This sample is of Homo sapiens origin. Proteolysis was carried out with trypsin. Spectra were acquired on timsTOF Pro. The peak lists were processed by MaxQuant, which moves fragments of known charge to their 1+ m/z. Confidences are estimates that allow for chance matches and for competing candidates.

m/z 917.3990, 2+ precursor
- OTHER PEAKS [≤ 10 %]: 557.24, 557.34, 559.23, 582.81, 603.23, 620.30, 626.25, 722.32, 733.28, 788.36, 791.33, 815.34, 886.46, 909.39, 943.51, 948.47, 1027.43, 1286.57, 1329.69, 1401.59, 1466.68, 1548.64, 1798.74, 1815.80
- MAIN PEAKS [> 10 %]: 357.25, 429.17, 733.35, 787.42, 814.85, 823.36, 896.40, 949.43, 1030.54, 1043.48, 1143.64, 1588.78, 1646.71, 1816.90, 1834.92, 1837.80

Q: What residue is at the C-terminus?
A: The residue is arginine (R).

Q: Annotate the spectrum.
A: y(6) 733.35 | y(7) +Y 896.40 | y(8) +F 1043.48 | y(10) +NE 1286.57 | y(11) +D 1401.59 | y(12) +F 1548.64 | y(13)++ +P 823.36 | b(7) 791.33 | y(13)-NH3++ 814.85

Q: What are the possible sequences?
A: STPFDNEFYNGLC[+57.0215]NR
Confidence: 99%

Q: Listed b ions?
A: b7.